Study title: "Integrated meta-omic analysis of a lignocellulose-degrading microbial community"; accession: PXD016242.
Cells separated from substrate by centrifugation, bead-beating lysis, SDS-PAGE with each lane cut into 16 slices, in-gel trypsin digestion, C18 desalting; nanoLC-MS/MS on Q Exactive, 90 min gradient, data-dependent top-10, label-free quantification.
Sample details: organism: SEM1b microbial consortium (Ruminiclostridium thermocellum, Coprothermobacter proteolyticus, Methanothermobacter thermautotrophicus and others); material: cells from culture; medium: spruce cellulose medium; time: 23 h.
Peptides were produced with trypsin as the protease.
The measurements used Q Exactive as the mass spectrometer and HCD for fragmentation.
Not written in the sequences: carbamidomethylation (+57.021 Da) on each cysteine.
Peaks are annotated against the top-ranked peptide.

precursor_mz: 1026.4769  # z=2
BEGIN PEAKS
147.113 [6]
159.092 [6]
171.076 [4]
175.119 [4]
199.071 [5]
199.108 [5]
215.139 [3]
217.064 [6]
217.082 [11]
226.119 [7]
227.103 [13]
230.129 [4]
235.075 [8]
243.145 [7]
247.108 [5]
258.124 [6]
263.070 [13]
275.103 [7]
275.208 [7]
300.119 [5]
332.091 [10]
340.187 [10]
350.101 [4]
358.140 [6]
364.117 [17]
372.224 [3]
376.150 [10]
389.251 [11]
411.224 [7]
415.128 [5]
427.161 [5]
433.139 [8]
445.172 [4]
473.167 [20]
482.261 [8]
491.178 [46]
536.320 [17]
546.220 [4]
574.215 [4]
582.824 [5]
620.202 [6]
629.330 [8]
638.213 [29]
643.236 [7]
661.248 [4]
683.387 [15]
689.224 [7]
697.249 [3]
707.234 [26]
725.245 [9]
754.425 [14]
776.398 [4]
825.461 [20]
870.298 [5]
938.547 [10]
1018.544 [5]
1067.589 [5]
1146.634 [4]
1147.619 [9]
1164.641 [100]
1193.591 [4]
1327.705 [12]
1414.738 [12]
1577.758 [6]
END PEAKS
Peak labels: y10 = 1164.64 | b4 = 491.18 | b5 = 638.21 | b6-H2O = 707.23 | b4-H2O = 473.17 | y7 = 825.46 | y4 = 536.32 | internal-TDM(+15.99) = 364.12 | y5 = 683.39 | y6 = 754.43 | internal-PE = 227.10 | internal-DM(+15.99) = 263.07 | y11 = 1327.71 | y12 = 1414.74 | y3 = 389.25 | internal-TD = 217.08 | b3 = 376.15 | y8 = 938.55 | internal-DM(+15.99)S-H2O = 332.09 | internal-PEI = 340.19 | b6 = 725.25 | y10-NH3 = 1147.62 | internal-PEIAA = 482.26 | internal-M(+15.99)S = 235.08 | internal-PEIAAF = 629.33 | y2 = 275.21 | b2 = 275.10 | internal-PEIA = 411.22 | internal-NK = 243.15 | internal-M(+15.99)S-H2O = 217.06 | b5-H2O = 620.20 | b3-H2O = 358.14 | y1 = 147.11 | b7-H2O = 870.30 | y10++ = 582.82 | y9 = 1067.59 | internal-TD-H2O = 199.07 | a2 = 247.11 | internal-PE-CO = 199.11 | b6-CH4SO = 661.25 | internal-DM(+15.99)S = 350.10 | b5-CH4SO = 574.22 | y10-H2O = 1146.63 | y3-NH3 = 372.22 | a6 = 697.25
Interpretation: (-17.03)-QYTDM(+15.99)SYPEIAAFFNKK [firm, 99%]
PTMs: cyclisation to pyroglutamate on the N-terminus and oxidation on M5; Molecular formula: C95H134N20O29S; Mass error: +2.2 ppm; Share of listed intensity explained: 85%; Bond coverage: 15 of 16; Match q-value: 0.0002; From protein: Chromosomal replication initiator protein DnaA (dnaA, B5Y6N7); Protein positions: 491-507; Precursor neutral mass: 2050.939 Da; Order not shown by the fragments: Q1-Y2